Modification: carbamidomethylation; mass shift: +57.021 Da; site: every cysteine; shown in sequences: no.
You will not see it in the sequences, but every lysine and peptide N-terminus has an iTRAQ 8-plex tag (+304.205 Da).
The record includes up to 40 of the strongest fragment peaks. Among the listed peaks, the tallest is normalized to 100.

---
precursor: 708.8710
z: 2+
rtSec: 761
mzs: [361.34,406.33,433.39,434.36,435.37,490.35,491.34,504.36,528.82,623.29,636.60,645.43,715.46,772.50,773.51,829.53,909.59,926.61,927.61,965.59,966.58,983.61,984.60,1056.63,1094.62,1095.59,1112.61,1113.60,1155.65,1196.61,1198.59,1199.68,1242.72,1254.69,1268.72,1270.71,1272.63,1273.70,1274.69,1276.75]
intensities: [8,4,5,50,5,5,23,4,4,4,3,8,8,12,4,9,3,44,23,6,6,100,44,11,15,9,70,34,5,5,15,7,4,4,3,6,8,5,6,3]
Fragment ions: 983.61 y10, 434.36 b1, 926.61 y9, 984.60 y10 isotope, 927.61 b7, 491.34 b2, 772.50 y7, 1056.63 b8, 829.53 y8, 361.34 y3, 715.46 y6, 645.43 b4, 966.58 y10-NH3, 965.59 y10-H2O, 490.35 y4, 435.37 b1 isotope, 1155.65 b9, 773.51 y7 isotope, 406.33 a1, 1242.72 b10
Shortlist:
  EGPGGPQEVSR, very high, 99%
Mods: only the fixed ones
Theoretical neutral mass: 1415.7312 Da
Error: -2.6 ppm
Intensity explained: 64%
Bonds covered: 9 of 10

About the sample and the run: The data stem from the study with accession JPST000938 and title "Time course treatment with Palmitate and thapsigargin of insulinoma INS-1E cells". The sample was taken from Rattus rattus. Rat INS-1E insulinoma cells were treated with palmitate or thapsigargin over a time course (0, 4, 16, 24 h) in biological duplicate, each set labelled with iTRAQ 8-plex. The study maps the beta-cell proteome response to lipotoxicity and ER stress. Sample details: material: INS-1E insulinoma cells; strain: INS-1E. Digest: trypsin. Fragmentation: CID; instrument: LTQ Orbitrap Velos. MS2 resolution: low (0.5 m/z tolerance).